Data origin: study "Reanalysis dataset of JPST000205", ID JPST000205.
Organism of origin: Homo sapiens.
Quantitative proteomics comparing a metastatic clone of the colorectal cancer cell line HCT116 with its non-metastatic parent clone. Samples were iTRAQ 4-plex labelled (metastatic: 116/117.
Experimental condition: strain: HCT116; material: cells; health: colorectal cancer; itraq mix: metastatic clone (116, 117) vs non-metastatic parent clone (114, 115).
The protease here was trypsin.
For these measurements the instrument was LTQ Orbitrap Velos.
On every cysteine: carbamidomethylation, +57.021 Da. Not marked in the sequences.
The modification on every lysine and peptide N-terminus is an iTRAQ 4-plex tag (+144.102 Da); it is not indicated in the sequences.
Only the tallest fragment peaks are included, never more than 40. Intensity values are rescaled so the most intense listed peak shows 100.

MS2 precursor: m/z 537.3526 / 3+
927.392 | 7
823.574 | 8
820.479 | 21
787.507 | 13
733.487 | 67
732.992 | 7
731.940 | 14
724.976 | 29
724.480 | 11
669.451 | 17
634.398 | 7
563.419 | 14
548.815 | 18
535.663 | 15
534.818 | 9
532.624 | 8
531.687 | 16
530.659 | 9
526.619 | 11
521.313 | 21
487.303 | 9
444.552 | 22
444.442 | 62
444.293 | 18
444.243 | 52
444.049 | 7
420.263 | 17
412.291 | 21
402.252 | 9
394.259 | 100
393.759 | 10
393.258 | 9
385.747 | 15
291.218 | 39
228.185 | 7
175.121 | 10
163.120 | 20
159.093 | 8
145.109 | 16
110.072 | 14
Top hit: QKLEFLKK
Estimated confidence: 98%
Modifications: only the fixed ones; Elemental formula: C65[13C]12H132N16[15N]4O16; Calculated mass: 1609.0414 Da; Intensity explained: 18%; Cleavages seen: 4 of 7; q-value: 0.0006; From protein: Transmembrane 9 superfamily member 2 (TM9SF2, Q99805); Residues: 137-144; Neutral mass: 1609.036 Da; Residues the ladder does not order: K2-E4, F5-L6
Peak labels: whole tag at 145.109 | y1 at 291.218 | y4++ at 412.291 | parent-NH3+++ at 531.687 | y2 at 563.419 | y7++ at 669.451 | b4 at 787.507 | y4 at 823.574